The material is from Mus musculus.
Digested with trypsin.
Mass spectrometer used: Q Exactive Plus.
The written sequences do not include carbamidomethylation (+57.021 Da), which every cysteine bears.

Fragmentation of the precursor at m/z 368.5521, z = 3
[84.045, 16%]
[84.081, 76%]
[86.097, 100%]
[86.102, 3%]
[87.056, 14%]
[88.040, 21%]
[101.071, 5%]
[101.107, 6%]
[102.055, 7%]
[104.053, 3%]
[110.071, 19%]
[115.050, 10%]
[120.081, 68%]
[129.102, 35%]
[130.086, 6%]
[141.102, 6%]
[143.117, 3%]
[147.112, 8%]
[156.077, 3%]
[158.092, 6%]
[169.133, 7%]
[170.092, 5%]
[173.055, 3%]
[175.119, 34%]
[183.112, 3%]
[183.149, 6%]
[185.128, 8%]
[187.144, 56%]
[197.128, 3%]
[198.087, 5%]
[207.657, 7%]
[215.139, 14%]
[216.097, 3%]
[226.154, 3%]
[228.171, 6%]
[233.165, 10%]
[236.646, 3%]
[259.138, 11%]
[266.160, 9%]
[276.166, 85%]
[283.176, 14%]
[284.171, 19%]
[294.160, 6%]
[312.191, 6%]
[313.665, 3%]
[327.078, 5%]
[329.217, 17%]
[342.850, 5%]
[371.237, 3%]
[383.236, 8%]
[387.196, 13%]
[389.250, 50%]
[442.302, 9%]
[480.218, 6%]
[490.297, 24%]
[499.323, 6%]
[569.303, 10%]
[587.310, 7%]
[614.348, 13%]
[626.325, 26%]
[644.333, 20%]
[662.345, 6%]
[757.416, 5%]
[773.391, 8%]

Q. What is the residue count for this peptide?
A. The peptide is 10 residues long.

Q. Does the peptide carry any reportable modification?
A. No reportable modification.

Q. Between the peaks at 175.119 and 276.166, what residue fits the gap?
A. Gap 101.047: threonine (T), residue mass 101.048.

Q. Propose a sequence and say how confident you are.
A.
#1 KVTLGDTLTR	99%

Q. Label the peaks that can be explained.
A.
imm(L/I)	86.097
y2	276.166
imm(K-NH3)	84.081
int TL-CO	187.144
y3	389.250
y1	175.119
y4	490.297
imm(D)	88.040
y6-H2O	644.333
b3	329.217
int TL	215.139
b6	614.348
y2-NH3	259.138
b4	442.302
y5-H2O	587.310
y1-NH3	158.092
b2	228.171
y5-H2O(2+)	294.160
b5	499.323
b3-NH3	312.191
a1	101.107
y6	662.345
y7-H2O	757.416
int TL-H2O	197.128
y4-H2O(2+)	236.646
int GD	173.055
y3-H2O	371.237
Further peaks fit a co-eluting peptide: GGTLFGGEVHK, 3+, precursor 367.86. Ions: b2 115.050, y1 147.112, b3 216.097, y2 284.171, y3 383.236, y5 569.303, y6 626.325, y7 773.391